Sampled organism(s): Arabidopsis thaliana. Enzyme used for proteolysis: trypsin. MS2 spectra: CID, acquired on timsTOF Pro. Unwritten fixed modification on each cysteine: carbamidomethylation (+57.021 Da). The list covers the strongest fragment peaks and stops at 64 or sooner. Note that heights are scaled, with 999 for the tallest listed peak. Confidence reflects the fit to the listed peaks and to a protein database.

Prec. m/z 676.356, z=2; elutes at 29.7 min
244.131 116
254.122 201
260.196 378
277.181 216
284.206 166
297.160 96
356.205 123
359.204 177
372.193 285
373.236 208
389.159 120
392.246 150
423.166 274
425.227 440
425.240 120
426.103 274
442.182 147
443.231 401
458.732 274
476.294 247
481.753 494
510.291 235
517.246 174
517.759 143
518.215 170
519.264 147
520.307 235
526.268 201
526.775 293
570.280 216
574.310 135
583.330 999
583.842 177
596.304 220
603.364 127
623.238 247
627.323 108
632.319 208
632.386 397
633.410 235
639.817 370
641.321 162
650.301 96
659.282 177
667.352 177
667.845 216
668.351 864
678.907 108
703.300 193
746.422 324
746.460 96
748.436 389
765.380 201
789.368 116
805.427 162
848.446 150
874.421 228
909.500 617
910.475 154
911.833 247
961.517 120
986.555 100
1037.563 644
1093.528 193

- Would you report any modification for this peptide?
  Modifications to report: none.

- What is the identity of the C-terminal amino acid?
  K = lysine.

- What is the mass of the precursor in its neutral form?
  In daltons, 1350.697, from (m/z − 1.00728) × 2.

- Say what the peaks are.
  260.196: y2 +LK | 632.386: y5 +LQM | 746.422: y6 +N | 909.500: y7 +Y | 1037.563: y8 +Q | 583.330: y9^2+ +K | 443.231: b4 | 632.319: y10-17^2+ | 297.160: b3-18 | 425.227: b4-18 | 703.300: b6-17 | 667.352: precursor-18^2+ | 667.845: precursor-17^2+ | 372.193: int. DKQ | 519.264: int. QYNL

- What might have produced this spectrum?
  ADKQYNLQMLK
Reliability: 99%

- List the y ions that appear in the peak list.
  y2, y5, y6, y7, y8 and y9.

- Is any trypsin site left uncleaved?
  Yes, 1: after K3.

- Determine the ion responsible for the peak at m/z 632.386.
  m/z 632.386: y5, the last 5 residues (LQMLK), charge 1+.

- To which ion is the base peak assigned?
  At m/z 583.330: y9^2+, corresponding to the last 9 residues (KQYNLQMLK), charge 2+.